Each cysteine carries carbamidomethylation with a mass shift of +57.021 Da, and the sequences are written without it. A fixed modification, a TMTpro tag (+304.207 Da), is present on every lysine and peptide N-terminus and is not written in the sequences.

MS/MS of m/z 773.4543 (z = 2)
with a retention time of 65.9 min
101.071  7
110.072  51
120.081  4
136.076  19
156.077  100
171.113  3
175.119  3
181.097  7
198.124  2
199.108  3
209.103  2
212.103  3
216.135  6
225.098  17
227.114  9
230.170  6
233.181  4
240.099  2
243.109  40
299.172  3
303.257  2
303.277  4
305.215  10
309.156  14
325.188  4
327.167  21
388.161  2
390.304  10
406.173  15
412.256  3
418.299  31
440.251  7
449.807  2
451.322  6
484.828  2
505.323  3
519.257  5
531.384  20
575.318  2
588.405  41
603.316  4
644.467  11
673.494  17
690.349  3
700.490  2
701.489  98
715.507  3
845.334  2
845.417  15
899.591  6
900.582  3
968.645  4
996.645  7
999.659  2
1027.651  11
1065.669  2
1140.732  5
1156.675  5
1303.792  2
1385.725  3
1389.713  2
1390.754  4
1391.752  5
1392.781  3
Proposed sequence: ILGIPTQLYSH
Probability correct: 99%
Also possible: none
Modifications: only the fixed ones
Precursor error: +3.4 ppm
Intensity explained: 82%
Source protein: Pre-mRNA-processing factor 39 (PRPF39, Q86UA1)
Specificity: one end was not made by the enzyme
Residues the ladder does not order: P5-T6
Peak annotations:
156.077 y(1)
243.109 y(2)
406.173 y(3)
519.257 y(4)
845.417 y(7)
418.299 b(1)
531.384 b(2)
588.405 b(3)
701.489 b(4)
899.591 b(6)
1027.651 b(7)
1140.732 b(8)
1303.792 b(9)
225.098 y(2)-H2O
388.161 y(3)-H2O
390.304 a(1)
673.494 a(4)
999.659 a(7)
171.113 int(LG)
181.097 int(PT-H2O)
199.108 int(PT)
309.156 int(PTQ-H2O)
327.167 int(PTQ)
440.251 int(IPTQ)
603.316 int(PTQLY)
690.349 int(PTQLYS)
101.071 imm Q
110.072 imm H
136.076 imm Y
305.215 intact tag

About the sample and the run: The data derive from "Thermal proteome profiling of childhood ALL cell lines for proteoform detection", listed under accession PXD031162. Sampled organism(s): Homo sapiens. Cells heated 3 min at 8 temperatures (41–63 °C), freeze-thaw lysis, soluble fraction digested with Lys-C/trypsin, TMTpro 16-plex labeled (two cell lines per set), HiRIEF fractionation (pI 3-10), nanoLC C18 on Q Exactive HF, DDA top5 HCD. Experimental condition: material: cells; health: childhood B cell precursor acute lymphoblastic leukemia; extract: soluble protein after heat treatment; fraction: 55. The peptides come from proteins digested with trypsin. For these measurements the instrument was Q Exactive HF and fragmentation was done by HCD.